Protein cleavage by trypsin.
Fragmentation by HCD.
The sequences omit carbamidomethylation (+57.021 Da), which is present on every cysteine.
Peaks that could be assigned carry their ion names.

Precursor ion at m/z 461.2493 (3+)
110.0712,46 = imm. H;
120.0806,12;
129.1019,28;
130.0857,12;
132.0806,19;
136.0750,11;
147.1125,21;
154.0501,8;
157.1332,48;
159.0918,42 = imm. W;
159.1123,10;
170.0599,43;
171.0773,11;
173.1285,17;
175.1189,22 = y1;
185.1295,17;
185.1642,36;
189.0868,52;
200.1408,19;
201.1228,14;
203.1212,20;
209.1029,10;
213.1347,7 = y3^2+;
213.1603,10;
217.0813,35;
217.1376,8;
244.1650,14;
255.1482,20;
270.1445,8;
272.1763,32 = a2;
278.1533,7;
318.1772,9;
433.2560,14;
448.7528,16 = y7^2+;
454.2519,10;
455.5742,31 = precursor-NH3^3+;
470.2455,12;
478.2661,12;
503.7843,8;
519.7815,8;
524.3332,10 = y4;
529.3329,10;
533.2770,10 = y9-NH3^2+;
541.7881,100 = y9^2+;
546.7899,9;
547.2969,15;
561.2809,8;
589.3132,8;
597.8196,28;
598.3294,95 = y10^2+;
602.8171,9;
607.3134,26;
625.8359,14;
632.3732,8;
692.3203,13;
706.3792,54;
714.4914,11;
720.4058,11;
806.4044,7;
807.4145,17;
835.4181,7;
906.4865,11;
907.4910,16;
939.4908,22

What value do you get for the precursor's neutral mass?
1380.726 Da = 3 × (m/z − 1.00728).

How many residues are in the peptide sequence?
Its length is 11 residues.

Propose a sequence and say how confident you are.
{"WIADRTDVHIR": 0.99}

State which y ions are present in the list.
y1, y3, y4, y7, y9 and y10.

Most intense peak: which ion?
Ion y9^2+ is the peak at m/z 541.7881: the last 9 residues (ADRTDVHIR), charge 2+.

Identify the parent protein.
Dolichyl-diphosphooligosaccharide--protein glycosyltransferase subunit TUSC3 (TUSC3, Q13454, Homo sapiens), residues 181 to 191 (other genes whose proteins hold it: 1).